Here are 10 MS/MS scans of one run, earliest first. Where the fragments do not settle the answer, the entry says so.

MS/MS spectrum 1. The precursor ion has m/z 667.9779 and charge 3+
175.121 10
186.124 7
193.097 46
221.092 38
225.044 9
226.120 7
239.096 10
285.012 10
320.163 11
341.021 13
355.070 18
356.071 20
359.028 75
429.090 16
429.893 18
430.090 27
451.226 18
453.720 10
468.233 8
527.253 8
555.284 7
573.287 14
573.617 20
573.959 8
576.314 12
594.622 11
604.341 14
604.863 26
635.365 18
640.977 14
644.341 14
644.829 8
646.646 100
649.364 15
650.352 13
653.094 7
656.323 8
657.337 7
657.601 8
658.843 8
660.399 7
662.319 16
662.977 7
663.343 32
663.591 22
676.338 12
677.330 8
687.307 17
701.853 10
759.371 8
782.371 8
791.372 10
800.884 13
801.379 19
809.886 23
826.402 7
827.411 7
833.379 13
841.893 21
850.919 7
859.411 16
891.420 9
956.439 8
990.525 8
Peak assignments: 175.121 is y(1), 193.097 is a(2), 221.092 is b(2), 226.120 is y(3)(2+), 320.163 is b(3), 451.226 is y(3), 555.284 is y(9)(2+), 594.622 is y(16)(3+), 676.338 is y(12)(2+), 677.330 is y(5)-NH3, 782.371 is y(14)-H2O(2+), 791.372 is y(14)(2+), 833.379 is y(15)-NH3(2+), 841.893 is y(15)(2+), 891.420 is y(16)(2+)
Best match: GYVTDDGQGMGR[+14.0157]GSRP[+15.9949]YR
Probability: 15%
Could also be: GYVTDDGQGM[+15.9949]GR[+14.0157]GSRPYR (10%); GYVTDDGQGM[+15.9949]GRGSR[+14.0157]PYR (10%)
Measured neutral mass: 2000.912 Da

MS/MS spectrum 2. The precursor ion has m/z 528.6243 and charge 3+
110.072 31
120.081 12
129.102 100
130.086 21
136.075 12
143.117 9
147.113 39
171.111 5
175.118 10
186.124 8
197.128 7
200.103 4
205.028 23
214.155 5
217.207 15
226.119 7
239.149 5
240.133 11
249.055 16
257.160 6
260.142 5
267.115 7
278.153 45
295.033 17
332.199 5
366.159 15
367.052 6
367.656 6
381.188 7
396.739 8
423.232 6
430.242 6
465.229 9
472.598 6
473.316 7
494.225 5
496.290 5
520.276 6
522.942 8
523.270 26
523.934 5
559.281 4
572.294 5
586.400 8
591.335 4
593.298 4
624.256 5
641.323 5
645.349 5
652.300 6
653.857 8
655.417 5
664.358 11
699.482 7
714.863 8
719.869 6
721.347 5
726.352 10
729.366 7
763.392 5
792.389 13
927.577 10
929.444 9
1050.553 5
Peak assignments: 110.072 is imm(H), 129.102 is y(1)-H2O, 130.086 is y(1)-NH3, 147.113 is y(1), 239.149 is b(2)-H2O, 240.133 is b(2)-NH3, 257.160 is b(2), 260.142 is y(2)-H2O, 278.153 is y(2), 396.739 is b(7)(2+), 423.232 is int(ATLH), 465.229 is y(8)(2+), 494.225 is y(4), 496.290 is b(9)(2+), 522.942 is parent-NH3(3+), 572.294 is y(10)(2+), 593.298 is y(5), 645.349 is b(12)-NH3(2+), 653.857 is b(12)(2+), 655.417 is b(6), 664.358 is y(12)(2+), 719.869 is y(13)-NH3(2+), 721.347 is y(6), 792.389 is y(7), 929.444 is y(8)
Best match: KQIATLHAQVTDMK
Probability: 99%
Could also be: nothing close
Modifications: none
Precursor error: +0.6 ppm
Measured neutral mass: 1582.851 Da

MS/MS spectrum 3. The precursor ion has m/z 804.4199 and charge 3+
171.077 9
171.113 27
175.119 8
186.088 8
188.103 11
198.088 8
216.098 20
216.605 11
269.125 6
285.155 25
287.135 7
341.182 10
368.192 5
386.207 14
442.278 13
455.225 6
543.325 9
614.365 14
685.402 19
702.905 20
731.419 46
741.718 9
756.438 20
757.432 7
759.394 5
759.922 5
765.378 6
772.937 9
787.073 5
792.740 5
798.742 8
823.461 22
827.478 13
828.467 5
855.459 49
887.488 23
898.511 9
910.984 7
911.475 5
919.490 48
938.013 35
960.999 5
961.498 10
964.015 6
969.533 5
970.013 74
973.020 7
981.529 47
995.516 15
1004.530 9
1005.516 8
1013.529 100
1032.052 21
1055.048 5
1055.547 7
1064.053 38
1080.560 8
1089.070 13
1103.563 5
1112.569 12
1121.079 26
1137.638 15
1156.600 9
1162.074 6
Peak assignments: 171.113 is b(2), 175.119 is y(1), 186.088 is int(AN), 188.103 is int(NT-CO), 198.088 is int(NT-H2O), 216.098 is int(NT), 269.125 is int(ANT-H2O), 285.155 is b(3), 287.135 is int(ANT), 341.182 is int(AATP), 368.192 is b(4)-H2O, 386.207 is b(4), 442.278 is y(4), 455.225 is b(5)-H2O, 543.325 is y(5), 614.365 is y(6), 685.402 is y(7), 702.905 is y(15)(2+), 731.419 is y(16)(2+), 756.438 is y(8), 798.742 is parent-NH3(3+), 823.461 is y(18)-CH4SO(2+), 827.478 is y(9), 855.459 is y(18)(2+), 887.488 is y(19)-CH4SO(2+), 898.511 is y(10), 910.984 is y(19)-NH3(2+), 919.490 is y(19)(2+), 938.013 is y(20)-CH4SO(2+), 961.498 is y(20)-NH3(2+), 970.013 is y(20)(2+), 981.529 is y(21)-CH4SO(2+), 1004.530 is y(21)-H2O(2+), 1013.529 is y(21)(2+), 1032.052 is y(22)-CH4SO(2+), 1055.048 is y(22)-H2O(2+), 1055.547 is y(22)-NH3(2+), 1064.053 is y(22)(2+), 1089.070 is y(23)-CH4SO(2+), 1112.569 is y(23)-NH3(2+), 1121.079 is y(23)(2+), 1137.638 is y(13), 1156.600 is y(24)(2+)
Best match: VANTSTQTM[+15.9949]GPR[+14.0157]PAAAAAAATPAVR
Probability: 85%
Could also be: nothing close
Modifications: oxidation on M9 and methylation on R12
Precursor error: -0.3 ppm
Measured neutral mass: 2410.238 Da

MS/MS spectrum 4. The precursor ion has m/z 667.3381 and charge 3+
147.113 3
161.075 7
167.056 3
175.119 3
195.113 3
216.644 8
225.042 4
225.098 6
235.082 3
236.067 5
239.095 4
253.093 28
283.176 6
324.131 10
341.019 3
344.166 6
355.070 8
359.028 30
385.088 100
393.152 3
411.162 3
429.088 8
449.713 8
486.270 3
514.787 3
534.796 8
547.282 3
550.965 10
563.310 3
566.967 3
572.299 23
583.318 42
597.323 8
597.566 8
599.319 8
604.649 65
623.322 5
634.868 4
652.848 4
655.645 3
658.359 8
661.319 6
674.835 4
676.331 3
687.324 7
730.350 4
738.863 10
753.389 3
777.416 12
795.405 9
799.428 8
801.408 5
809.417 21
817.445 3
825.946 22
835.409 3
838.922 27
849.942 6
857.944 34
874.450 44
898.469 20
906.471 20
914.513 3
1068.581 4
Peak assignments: 161.075 is a(2), 175.119 is y(1), 344.166 is y(7)(2+), 449.713 is y(10)(2+), 572.299 is y(19)(3+), 604.649 is y(20)(3+), 623.322 is y(7)-CH4SO, 687.324 is y(7), 777.416 is y(18)-CH4SO(2+), 809.417 is y(18)(2+), 817.445 is b(8)-NH3, 825.946 is y(19)-CH4SO(2+), 857.944 is y(19)(2+), 906.471 is y(20)(2+)
Best match: GMPPPLR[+28.0313]GGPGGPGGPGGPM[+15.9949]GR
Probability: 20%
Could also be: GMPPPLR[+28.0313]GGPGGPGGP[+15.9949]GGPMGR (15%)
Measured neutral mass: 1998.992 Da

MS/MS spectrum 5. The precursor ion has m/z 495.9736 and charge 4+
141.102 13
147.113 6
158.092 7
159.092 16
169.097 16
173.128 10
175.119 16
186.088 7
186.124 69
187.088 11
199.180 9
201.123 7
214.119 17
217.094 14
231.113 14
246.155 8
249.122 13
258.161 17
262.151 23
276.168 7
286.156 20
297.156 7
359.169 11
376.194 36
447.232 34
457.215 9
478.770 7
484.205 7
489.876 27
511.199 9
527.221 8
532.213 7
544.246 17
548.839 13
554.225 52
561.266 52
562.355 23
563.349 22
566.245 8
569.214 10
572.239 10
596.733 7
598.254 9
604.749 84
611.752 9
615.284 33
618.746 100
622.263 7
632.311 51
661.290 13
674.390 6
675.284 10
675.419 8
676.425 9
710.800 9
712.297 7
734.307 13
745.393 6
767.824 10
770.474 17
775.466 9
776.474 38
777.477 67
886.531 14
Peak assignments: 158.092 is y(1)-NH3, 159.092 is imm(W), 175.119 is y(1), 258.161 is a(2), 262.151 is y(2), 286.156 is b(2), 359.169 is y(3)-NH3, 376.194 is y(3), 447.232 is y(4), 544.246 is y(5)-NH3, 615.284 is y(6)-NH3, 632.311 is y(6), 734.307 is y(13)(2+), 745.393 is y(7)
Best match: VWLDPNETNEIANANSR with a calcium ion in place of two protons (+37.947 Da) (unlocalised)
Probability: 90%
Could also be: nothing close
Measured neutral mass: 1979.865 Da

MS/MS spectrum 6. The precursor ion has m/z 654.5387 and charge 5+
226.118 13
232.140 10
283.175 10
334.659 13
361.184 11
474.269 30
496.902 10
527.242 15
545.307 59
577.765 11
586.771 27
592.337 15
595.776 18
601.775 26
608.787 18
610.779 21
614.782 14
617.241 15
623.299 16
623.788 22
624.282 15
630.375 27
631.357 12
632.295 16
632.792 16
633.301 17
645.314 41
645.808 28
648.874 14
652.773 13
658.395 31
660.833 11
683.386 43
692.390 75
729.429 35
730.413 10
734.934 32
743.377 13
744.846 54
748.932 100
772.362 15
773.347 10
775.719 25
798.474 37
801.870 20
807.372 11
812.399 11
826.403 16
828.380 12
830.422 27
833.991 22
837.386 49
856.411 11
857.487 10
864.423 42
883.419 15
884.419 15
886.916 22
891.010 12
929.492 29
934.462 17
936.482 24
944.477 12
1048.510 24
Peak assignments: 496.902 is y(14)(3+), 592.337 is b(10)(2+), 630.375 is y(6), 648.874 is b(11)(2+), 683.386 is b(12)-H2O(2+), 692.390 is b(12)(2+), 744.846 is y(14)(2+), 748.932 is b(13)(2+), 798.474 is b(14)(2+), 801.870 is y(15)(2+), 828.380 is y(16)-H2O(2+), 833.991 is b(15)(2+), 837.386 is y(16)(2+), 886.916 is y(17)(2+), 891.010 is b(16)(2+), 934.462 is y(18)-H2O(2+)
Best match: INRVTDRNITLSLVANPSHLEAADPVVMGK, carrying a calcium ion in place of two protons (+37.947 Da) at an undetermined site
Probability: 40%
Could also be: nothing close
Measured neutral mass: 3267.657 Da

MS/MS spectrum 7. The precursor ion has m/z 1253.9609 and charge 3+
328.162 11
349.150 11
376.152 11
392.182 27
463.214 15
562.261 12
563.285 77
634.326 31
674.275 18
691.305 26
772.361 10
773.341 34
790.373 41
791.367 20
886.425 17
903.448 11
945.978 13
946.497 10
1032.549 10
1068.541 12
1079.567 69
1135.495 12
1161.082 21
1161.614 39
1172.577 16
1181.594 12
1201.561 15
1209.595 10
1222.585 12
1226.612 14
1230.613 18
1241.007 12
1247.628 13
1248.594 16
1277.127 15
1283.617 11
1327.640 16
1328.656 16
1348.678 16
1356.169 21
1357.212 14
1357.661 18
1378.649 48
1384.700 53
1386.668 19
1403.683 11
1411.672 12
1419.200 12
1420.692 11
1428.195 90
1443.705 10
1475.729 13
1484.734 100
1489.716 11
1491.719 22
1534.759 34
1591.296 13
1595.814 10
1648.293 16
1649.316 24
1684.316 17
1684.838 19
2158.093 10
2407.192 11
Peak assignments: 349.150 is int(YAN), 392.182 is b(3), 463.214 is b(4), 563.285 is y(5), 634.326 is y(6), 674.275 is b(6)-NH3, 691.305 is b(6), 772.361 is b(7)-H2O, 773.341 is b(7)-NH3, 790.373 is b(7), 886.425 is b(8)-NH3, 903.448 is b(8), 945.978 is y(17)(2+), 1032.549 is y(10), 1079.567 is y(20)(2+), 1161.082 is y(21)(2+), 1161.614 is y(11), 1226.612 is y(22)(2+), 1247.628 is parent-NH3(3+), 1277.127 is y(23)(2+), 1327.640 is y(24)(2+), 1356.169 is y(25)(2+), 1384.700 is y(26)(2+), 1411.672 is b(26)-NH3(2+), 1419.200 is y(27)-H2O(2+), 1428.195 is y(27)(2+), 1475.729 is y(28)-H2O(2+), 1484.734 is y(28)(2+), 1591.296 is y(30)(2+), 1648.293 is y(31)(2+), 2158.093 is y(20)
Best match: DLYANNVLSGGTTMYPGIADRMQKEITALAPSTMK as its M+2 isotope
Probability: 90%
Could also be: nothing close
Modifications: none
Measured neutral mass: 3758.861 Da (M+2 peak)

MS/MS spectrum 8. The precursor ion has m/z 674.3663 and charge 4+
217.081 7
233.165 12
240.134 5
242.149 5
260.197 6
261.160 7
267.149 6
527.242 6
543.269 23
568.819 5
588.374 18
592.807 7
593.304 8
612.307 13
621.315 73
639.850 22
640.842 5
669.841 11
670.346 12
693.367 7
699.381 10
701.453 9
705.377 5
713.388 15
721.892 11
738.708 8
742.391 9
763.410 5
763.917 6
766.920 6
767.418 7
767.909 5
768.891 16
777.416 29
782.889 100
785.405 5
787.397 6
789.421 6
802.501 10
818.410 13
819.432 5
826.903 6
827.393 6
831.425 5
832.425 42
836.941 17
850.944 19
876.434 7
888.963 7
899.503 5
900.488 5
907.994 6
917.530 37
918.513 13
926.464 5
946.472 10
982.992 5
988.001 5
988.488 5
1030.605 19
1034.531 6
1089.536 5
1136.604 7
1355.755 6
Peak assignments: 217.081 is int(DT), 242.149 is int(QL), 260.197 is y(2), 543.269 is b(10)(2+), 588.374 is y(5), 592.807 is b(11)(2+), 593.304 is b(11)(2+) 13C, 612.307 is b(12)-H2O(2+), 621.315 is b(12)(2+), 669.841 is b(13)(2+), 670.346 is b(13)(2+) 13C, 701.453 is y(6), 782.889 is b(15)(2+), 802.501 is y(7), 832.425 is b(16)(2+), 888.963 is b(17)(2+), 917.530 is y(8), 946.472 is b(18)(2+), 988.001 is b(19)-H2O(2+), 988.488 is b(19)-NH3(2+), 1030.605 is y(9)
Best match: RATGRDEGLEVGPPEVLDTLSQLLK as its M+1 isotope
Probability: 90%
Could also be: nothing close
Modifications: none
Measured neutral mass: 2693.436 Da (M+1 peak)

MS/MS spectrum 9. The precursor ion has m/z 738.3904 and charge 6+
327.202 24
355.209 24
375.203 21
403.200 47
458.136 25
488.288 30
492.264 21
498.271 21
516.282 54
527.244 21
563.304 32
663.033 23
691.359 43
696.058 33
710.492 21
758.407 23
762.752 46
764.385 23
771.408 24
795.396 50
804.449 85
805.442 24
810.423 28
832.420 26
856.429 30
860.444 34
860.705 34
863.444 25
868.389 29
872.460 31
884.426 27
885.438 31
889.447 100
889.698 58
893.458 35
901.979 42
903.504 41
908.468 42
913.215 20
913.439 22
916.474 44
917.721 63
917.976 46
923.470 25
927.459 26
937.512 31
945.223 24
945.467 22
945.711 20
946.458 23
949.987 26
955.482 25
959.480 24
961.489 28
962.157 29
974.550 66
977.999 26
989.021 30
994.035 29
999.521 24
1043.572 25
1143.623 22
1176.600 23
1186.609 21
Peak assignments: 355.209 is y(3), 375.203 is a(4), 403.200 is b(4), 488.288 is a(5), 492.264 is y(4), 498.271 is b(5)-H2O, 516.282 is b(5), 563.304 is y(5), 691.359 is y(6), 758.407 is b(7), 804.449 is y(7), 903.504 is y(8), 961.489 is y(26)(3+), 974.550 is y(9), 1186.609 is y(22)(2+)
Best match: ITGMLLEIDNSELLHMLESPESLRSKVDEAVAVLQAHHAK as its M+1 isotope
Probability: 90%
Could also be: nothing close
Modifications: none
Measured neutral mass: 4424.299 Da (M+1 peak)

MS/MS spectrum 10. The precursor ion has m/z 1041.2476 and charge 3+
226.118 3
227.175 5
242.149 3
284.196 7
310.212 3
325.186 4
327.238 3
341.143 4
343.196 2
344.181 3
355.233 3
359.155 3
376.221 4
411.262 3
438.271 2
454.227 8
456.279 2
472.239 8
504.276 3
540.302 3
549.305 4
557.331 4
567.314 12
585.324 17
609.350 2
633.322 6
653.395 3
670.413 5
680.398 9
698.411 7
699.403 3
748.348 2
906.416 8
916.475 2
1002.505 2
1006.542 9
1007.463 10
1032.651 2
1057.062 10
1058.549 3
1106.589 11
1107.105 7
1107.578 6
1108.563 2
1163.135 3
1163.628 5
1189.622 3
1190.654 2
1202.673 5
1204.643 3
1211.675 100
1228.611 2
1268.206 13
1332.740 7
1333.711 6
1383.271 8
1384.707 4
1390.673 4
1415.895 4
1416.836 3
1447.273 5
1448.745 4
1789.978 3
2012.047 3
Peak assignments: 227.175 is b(2), 242.149 is int(LGA), 284.196 is b(3), 310.212 is int(PIV), 327.238 is a(4), 341.143 is int(EQT-H2O), 343.196 is int(LGAT), 344.181 is int(TEL), 355.233 is b(4), 359.155 is int(EQT), 376.221 is y(3), 411.262 is int(PIVT), 438.271 is b(5)-H2O, 456.279 is b(5), 504.276 is y(4), 557.331 is a(6), 567.314 is b(6)-H2O, 585.324 is b(6), 633.322 is y(5), 670.413 is a(7), 680.398 is b(7)-H2O, 698.411 is b(7), 748.348 is y(6), 906.416 is y(8), 1006.542 is y(19)(2+), 1007.463 is y(9), 1057.062 is y(20)(2+), 1106.589 is y(21)(2+), 1163.135 is y(22)(2+), 1163.628 is y(22)(2+) 13C, 1202.673 is y(23)-H2O(2+), 1211.675 is y(23)(2+), 1268.206 is y(24)(2+), 1332.740 is y(25)(2+), 1383.271 is y(26)(2+), 1390.673 is y(13), 1447.273 is y(28)(2+), 2012.047 is y(19)
Best match: LLGATELPIVTPALRAIGNIVTGTDEQTQK as its M+2 isotope
Probability: 99%
Could also be: nothing close
Modifications: none
Measured neutral mass: 3120.721 Da (M+2 peak)

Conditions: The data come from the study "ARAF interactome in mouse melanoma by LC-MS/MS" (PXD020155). The sample comes from Mus musculus. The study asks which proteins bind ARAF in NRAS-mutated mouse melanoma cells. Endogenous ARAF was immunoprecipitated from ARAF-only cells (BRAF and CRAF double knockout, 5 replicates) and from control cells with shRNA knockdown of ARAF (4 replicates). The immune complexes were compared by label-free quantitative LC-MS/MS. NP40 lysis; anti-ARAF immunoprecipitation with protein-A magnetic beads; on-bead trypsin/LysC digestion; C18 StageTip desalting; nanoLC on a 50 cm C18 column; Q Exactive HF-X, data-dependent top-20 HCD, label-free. Conditions of this sample: strain: NRAS-mutated mouse melanoma cells; material: cultured melanoma cells; medium: HAM F-12 with 10% fetal bovine serum; extract: anti-ARAF immunoprecipitation, on-bead tryptic digest. Proteins were subjected to digestion with trypsin. MS2 spectra: HCD, acquired on Q Exactive HF-X.